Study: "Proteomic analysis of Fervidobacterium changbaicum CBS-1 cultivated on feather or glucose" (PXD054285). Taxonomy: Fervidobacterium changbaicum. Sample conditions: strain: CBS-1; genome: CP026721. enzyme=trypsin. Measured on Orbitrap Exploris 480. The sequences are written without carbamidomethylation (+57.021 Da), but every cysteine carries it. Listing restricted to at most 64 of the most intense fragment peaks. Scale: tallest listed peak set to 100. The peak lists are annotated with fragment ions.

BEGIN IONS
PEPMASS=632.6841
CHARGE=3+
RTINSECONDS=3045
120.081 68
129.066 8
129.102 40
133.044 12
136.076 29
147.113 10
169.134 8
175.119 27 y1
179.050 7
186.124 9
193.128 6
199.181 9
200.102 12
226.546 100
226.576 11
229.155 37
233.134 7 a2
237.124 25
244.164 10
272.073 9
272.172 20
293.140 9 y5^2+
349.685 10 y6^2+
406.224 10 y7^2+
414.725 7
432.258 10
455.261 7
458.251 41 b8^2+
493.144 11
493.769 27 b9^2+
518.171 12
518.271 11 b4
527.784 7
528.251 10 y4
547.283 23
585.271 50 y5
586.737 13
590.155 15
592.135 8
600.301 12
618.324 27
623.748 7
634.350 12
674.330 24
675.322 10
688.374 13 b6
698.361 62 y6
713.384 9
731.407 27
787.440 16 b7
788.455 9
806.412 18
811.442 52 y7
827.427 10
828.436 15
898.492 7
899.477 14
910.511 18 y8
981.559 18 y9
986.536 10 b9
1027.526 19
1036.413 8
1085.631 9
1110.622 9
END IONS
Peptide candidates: {"M[Oxidation]LKEIGVQAVIIGHSER": "99%"}
Matched intensity: 33% | Cleavages seen: 10 of 16 | Protein match: Triosephosphate isomerase (tpiA, A0ABX5QTV0) | Protein's organism: Fervidobacterium changbaicum